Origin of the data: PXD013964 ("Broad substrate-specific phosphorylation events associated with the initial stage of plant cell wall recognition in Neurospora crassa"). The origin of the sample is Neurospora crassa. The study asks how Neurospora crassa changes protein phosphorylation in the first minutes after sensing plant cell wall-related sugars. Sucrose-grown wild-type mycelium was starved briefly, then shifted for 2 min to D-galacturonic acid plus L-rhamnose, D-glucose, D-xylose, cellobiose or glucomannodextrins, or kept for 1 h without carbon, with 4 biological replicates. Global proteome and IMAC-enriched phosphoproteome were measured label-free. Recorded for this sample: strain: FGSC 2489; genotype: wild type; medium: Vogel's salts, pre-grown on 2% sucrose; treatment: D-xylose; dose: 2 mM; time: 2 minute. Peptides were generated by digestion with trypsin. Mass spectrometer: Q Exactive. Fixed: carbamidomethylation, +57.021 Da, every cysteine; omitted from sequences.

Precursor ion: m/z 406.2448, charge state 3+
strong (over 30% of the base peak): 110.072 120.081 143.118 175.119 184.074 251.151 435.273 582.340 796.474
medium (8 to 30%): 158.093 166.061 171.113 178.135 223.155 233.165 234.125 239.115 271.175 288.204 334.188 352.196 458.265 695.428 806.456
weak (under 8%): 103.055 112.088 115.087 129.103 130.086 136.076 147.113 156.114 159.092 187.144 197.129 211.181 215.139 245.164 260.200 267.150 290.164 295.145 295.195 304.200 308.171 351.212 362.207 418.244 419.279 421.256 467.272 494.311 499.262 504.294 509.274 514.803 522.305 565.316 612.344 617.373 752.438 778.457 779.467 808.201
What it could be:
1) GILHTIFFLR: 99%
PTMs: none
Molecular formula: C60H93N15O12
Calculated monoisotopic mass: 1215.7128 Da
Mass error: -0.2 ppm
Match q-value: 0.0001
Source protein: Autophagy-related protein 101 (NCU06174, Q7SAR5)
Position in protein: 25-34
Observed mass: 1215.713 Da
Annotated peaks:
175.119	y1
288.204	y2
435.273	y3
582.340	y4
695.428	y5
796.474	y6
467.272	y7(2+)
171.113	b2
421.256	b4
522.305	b5
158.093	y1-NH3
271.175	y2-NH3
418.244	y3-NH3
565.316	y4-NH3
778.457	y6-H2O
458.265	y7-H2O(2+)
514.803	y8-H2O(2+)
504.294	b5-H2O
617.373	b6-H2O
143.118	a2
494.311	a5
187.144	TI-CO internal
197.129	TI-H2O internal
215.139	TI internal
223.155	LH-CO internal
239.115	HT internal
251.151	LH internal
267.150	FF-CO internal
295.145	FF internal
334.188	LHT-H2O internal
352.196	LHT internal
362.207	TIF internal
509.274	TIFF internal
110.072	Imm-H
112.088	Imm-R-NH3
120.081	Imm-F